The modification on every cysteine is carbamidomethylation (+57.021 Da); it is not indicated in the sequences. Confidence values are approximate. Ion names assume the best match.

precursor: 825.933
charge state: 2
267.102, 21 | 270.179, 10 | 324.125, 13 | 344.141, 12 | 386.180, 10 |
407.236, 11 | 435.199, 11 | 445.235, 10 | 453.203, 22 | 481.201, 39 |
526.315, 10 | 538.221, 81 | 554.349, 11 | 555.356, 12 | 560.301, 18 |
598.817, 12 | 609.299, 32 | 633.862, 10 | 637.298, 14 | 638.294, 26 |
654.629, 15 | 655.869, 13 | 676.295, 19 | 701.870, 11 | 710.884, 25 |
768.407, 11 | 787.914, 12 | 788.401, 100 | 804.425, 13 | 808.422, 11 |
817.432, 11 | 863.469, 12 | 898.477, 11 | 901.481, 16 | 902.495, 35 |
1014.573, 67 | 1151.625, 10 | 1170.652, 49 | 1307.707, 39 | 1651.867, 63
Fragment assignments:
y4: 560.30
y6: 788.40
y7: 901.48
y8: 1014.57
y10: 1170.65
y11: 1307.71
y13^2+: 768.41
b3: 344.14
b4: 481.20
b5: 538.22
b6: 637.30
b8: 863.47
a4: 453.20
a6: 609.30
precursor-NH3^2+: 817.43
GVL internal: 270.18
TFH internal: 386.18
HGVL internal: 407.24
Proposed peptide: DVEHGVLLLDTFHR 0.99
Chemical formula: C74H115N21O22
Theoretical neutral mass: 1649.8526 Da
Explained intensity: 60%
Bond coverage: 8 of 13
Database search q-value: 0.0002
Species: Mus musculus
Residues whose order the peaks leave open: V2-E3, L9-D10, T11-R14

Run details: Sample organism: Mus musculus. The sample: material: sperm from caudal epididymis; time: 8 weeks old; multiplexed genotypes: Tmem232 knockout and wild type. For digestion, trypsin was used. Measured on timsTOF Pro. The peak lists were processed by MaxQuant, which moves fragments of known charge to their 1+ m/z.